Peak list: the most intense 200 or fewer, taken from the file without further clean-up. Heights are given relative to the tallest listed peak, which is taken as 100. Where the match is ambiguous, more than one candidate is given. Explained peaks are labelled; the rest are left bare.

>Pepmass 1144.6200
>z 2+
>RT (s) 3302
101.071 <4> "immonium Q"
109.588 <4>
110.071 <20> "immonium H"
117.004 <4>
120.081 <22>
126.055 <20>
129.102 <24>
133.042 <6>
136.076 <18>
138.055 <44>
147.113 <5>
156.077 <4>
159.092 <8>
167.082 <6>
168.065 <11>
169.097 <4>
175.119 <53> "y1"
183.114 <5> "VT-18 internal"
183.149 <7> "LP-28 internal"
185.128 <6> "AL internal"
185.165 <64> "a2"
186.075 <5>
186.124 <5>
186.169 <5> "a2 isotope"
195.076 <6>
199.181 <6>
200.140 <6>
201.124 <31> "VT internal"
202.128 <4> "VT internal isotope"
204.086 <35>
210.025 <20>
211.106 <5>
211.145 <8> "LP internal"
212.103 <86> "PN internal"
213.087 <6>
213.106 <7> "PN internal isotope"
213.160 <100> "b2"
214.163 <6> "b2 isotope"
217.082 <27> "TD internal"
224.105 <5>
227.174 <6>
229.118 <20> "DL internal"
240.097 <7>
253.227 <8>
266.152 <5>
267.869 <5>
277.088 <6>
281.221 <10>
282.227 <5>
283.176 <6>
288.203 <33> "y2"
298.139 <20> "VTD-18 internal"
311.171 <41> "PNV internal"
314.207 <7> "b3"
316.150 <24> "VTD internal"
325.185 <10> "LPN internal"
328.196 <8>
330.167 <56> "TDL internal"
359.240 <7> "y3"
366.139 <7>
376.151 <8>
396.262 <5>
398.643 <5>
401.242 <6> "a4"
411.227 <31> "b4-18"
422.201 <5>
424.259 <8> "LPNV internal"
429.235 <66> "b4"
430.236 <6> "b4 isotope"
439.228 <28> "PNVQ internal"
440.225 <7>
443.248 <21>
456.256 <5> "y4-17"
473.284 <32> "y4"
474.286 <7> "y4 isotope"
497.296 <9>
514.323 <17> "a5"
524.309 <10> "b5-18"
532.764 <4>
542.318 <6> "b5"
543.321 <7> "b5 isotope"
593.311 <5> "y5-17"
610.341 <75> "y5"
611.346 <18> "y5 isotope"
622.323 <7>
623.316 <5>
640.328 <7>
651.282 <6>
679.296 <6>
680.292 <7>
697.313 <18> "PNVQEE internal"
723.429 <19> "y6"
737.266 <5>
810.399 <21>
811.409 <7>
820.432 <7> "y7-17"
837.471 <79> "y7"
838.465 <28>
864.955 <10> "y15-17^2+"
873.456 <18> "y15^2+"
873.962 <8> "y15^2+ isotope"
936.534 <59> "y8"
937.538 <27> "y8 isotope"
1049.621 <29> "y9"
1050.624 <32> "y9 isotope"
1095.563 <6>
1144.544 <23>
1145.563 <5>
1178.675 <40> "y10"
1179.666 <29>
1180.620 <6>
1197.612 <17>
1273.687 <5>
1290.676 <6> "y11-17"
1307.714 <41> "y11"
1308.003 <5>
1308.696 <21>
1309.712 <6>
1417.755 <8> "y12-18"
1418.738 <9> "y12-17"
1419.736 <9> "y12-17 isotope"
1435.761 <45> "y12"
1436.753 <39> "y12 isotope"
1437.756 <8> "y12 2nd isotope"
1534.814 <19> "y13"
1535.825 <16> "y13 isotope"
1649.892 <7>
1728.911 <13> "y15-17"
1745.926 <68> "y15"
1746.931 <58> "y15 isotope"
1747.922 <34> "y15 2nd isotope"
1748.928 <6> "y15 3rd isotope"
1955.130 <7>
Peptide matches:
- LVTDLPNVQEEIVNIHNALR via the M+1 peak (highly likely)
Modifications: none
Theoretical neutral mass: 2286.2332 Da
Intensity explained: 72%
Protein match: Cysteine-rich secretory protein 1 (CRISP1, P54107)
Species: Homo sapiens
Precursor neutral mass: 2287.225 Da (M+1 peak)
Stretches of unproven order: L1-V2, P6-N7

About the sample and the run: Derived from Homo sapiens. The sample: material: ejaculated spermatozoa. Digestion: trypsin. The technique used to fragment the peptides was HCD.